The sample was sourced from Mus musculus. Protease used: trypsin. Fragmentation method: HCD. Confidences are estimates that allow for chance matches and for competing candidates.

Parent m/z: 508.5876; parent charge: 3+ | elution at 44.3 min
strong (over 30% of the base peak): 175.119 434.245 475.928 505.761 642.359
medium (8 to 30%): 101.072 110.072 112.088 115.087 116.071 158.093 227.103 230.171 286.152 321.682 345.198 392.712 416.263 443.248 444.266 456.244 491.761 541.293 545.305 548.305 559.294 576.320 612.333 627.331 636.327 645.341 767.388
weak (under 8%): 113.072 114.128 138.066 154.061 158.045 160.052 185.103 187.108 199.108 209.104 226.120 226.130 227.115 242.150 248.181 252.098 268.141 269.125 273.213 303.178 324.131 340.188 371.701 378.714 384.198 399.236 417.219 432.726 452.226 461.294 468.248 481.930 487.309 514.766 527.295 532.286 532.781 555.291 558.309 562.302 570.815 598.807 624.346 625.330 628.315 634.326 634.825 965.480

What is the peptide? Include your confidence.
[+229.1629]-DVDS[+79.9663]RPEIQR (99%)

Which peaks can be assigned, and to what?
{"y1": 175.119, "y2": 303.178, "y3": 416.263, "y4": 545.305, "y5": 642.359, "y5++": 321.682, "b1": 345.198, "b2": 444.266, "b3": 559.294, "y1-NH3": 158.093, "y2-NH3": 286.152, "y3-NH3": 399.236, "y4-H2O": 527.295, "y5-H2O": 624.346, "y5-NH3": 625.330, "y7-H3PO4++": 434.245, "y8-H3PO4++": 491.761, "y9-H3PO4++": 541.293, "b4-H3PO4": 628.315, "b5-H3PO4++": 392.712, "b7-H3PO4++": 505.761, "b8-H3PO4++": 562.302, "prec-H3PO4+++": 475.928, "internal PE-CO": 199.108, "internal PE": 227.103, "internal IQ": 242.150, "internal PEI": 340.188, "internal PEIQ": 468.248, "imm Q": 101.072, "imm R-NH3": 112.088, "tag ion": 230.171}